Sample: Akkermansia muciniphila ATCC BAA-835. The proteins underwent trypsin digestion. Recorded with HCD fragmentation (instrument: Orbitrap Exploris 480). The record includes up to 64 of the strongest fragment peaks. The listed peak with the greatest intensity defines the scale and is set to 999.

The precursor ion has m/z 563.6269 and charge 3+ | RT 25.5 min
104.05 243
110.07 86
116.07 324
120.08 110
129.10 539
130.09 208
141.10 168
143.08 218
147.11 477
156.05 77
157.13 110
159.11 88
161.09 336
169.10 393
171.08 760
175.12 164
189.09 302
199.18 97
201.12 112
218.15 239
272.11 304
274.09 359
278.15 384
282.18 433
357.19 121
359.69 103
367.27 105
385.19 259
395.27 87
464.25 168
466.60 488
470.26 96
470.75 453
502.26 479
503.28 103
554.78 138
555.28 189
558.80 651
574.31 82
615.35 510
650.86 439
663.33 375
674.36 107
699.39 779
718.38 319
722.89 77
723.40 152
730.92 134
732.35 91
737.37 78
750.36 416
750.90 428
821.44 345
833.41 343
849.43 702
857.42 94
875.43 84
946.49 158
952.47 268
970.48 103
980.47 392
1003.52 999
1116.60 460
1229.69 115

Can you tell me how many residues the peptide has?
It has 17 residues.

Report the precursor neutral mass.
It comes to 1687.859 Da, via (m/z − 1.00728) × 3.

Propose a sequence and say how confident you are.
STCPALIGLDGARSEAK, probability 99%

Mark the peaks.
1003.52 is y_10; 699.39 is y_14^2; 171.08 is b_2-18; 558.80 is y_11^2; 129.10 is y_1-18; 615.35 is y_12^2; 466.60 is y_14^3; 502.26 is y_10^2; 147.11 is y_1; 1116.60 is y_11; 650.86 is y_13^2; 282.18 is internal PAL; 750.90 is y_15^2; 169.10 is internal PA; 663.33 is b_14-17^2; 274.09 is b_3-18; 833.41 is y_8; 161.09 is a_2; 718.38 is y_7; 272.11 is internal CPA; 189.09 is b_2; 385.19 is internal CPAL; 218.15 is y_2; 130.09 is y_1-17; 141.10 is internal PA-28; 946.49 is y_9; 1229.69 is y_12; 201.12 is y_2-17; 359.69 is y_7^2; 395.27 is internal PALI